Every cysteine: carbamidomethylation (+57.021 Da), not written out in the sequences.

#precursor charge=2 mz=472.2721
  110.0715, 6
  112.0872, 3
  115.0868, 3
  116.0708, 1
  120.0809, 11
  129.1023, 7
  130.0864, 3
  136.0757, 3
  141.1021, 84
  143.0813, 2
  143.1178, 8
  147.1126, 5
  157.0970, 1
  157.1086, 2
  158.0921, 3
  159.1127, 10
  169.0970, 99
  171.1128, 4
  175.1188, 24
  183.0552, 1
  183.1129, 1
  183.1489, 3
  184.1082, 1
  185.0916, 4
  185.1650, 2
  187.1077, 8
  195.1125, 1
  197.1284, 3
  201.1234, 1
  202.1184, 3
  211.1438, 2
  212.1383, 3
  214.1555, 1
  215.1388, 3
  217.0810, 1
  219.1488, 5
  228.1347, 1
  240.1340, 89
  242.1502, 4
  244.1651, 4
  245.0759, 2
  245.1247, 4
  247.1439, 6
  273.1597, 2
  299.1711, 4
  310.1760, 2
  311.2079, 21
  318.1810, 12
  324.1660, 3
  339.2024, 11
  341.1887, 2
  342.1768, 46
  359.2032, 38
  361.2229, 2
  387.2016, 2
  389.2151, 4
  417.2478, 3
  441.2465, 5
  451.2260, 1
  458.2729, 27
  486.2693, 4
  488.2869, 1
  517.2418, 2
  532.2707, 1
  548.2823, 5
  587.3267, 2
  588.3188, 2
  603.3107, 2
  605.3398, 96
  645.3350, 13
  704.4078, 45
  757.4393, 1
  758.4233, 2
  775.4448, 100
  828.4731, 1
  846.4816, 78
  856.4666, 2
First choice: PAAVFVPSR
Match probability: 99%
Elemental formula: C44H70N12O11
Calculated mass: 942.5287 Da
Precursor mass error: +1.0 ppm
Matched intensity: 88%
Cleavages seen: 7 of 8
Neutral mass: 942.530 Da
Ions assigned:
112.0872	Imm-R-NH3
115.0868	AA-CO internal
120.0809	Imm-F
141.1021	a2
143.0813	AA internal
143.1178	AV-CO internal
157.0970	PS-CO internal
157.1086	y1-H2O
158.0921	y1-NH3
169.0970	b2
171.1128	AV internal
175.1188	y1
185.0916	PS internal
197.1284	VP internal
212.1383	a3
219.1488	VF-CO internal
240.1340	b3
242.1502	AAV internal
245.1247	y2-NH3
247.1439	VF internal
311.2079	a4
318.1810	AVF internal
339.2024	b4
341.1887	y3-H2O
342.1768	y3-NH3
359.2032	y3
389.2151	AAVF internal
417.2478	AVFV internal
441.2465	y4-NH3
458.2729	y4
486.2693	b5
587.3267	y5-H2O
588.3188	y5-NH3
605.3398	y5
704.4078	y6
757.4393	y7-H2O
758.4233	y7-NH3
775.4448	y7
828.4731	y8-H2O
846.4816	y8

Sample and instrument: The study covers Spodoptera frugiperda and Trichoplusia ni. Experimental condition: strain: Sf21; material: cells; extract: tryptic peptides, high pH reversed-phase prefractionated; method: MaxQuant Andromeda peak list, HCD FTMS. The digesting enzyme was trypsin. Peaks come from MaxQuant's processed lists, in which most multiply charged fragments are given as 1+.